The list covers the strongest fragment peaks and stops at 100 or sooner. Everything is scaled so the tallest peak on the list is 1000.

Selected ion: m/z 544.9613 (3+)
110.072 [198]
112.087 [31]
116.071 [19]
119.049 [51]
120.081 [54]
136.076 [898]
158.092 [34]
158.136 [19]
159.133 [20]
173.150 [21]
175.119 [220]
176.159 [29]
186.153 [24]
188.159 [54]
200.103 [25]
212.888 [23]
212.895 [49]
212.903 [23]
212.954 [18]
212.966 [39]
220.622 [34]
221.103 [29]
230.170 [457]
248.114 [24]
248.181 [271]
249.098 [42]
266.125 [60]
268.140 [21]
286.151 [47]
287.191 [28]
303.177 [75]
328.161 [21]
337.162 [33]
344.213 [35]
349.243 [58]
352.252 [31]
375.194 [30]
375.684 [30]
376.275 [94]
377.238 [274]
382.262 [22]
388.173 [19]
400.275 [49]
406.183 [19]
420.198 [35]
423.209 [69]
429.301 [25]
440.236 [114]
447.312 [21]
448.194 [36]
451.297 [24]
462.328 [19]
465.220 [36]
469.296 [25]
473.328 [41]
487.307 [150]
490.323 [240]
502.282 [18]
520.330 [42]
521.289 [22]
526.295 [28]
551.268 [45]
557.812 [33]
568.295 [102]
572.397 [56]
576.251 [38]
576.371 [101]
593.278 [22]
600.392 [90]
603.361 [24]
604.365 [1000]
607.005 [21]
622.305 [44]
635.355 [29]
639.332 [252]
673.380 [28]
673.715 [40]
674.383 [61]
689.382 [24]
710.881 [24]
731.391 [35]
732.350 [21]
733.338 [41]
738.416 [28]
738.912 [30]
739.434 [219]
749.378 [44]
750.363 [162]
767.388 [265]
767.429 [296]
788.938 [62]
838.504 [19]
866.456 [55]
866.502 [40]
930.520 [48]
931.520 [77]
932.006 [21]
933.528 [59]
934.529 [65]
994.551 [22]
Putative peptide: [+229.1629]-FLNYVQAQHQR (secure)
Mods: a TMT 6/10/11-plex tag on the N-terminus | Elemental formula: C71[13C]4H114N21[15N]O19 | Monoisotopic mass: 1631.8735 Da | Error: -7.0 ppm | Matched intensity: 69% | Protein match: 2-methoxy-6-polyprenyl-1,4-benzoquinol methylase, mitochondrial (COQ5, F7AVJ5) | Location: 150-160 | Protein's organism: Equus caballus | Precursor neutral mass: 1631.862 Da | Residues the ladder does not order: none
Labelled peaks: 110.072 [H immonium], 112.087 [R-NH3 immonium], 120.081 [F immonium], 136.076 [Y immonium], 158.092 [y1-NH3], 175.119 [y1], 200.103 [QA internal], 220.622 [y3²⁺], 230.170 [intact tag], 266.125 [QH internal], 286.151 [y2-NH3], 303.177 [y2], 328.161 [QAQ internal], 337.162 [AQH internal], 349.243 [a1], 375.684 [y6-NH3²⁺], 377.238 [b1], 423.209 [y3-NH3], 440.236 [y3], 462.328 [a2], 465.220 [QAQH internal], 490.323 [b2], 551.268 [y4-NH3], 568.295 [y4], 576.371 [a3], 604.365 [b3], 622.305 [y5-NH3], 639.332 [y5], 739.434 [a4], 750.363 [y6-NH3], 767.388 [y6], 767.429 [b4], 838.504 [a5], 866.456 [y7], 866.502 [b5], 994.551 [b6]

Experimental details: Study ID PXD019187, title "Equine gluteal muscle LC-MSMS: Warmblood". Organism: Equus caballus. Digestion: trypsin. Data acquired on Q Exactive HF.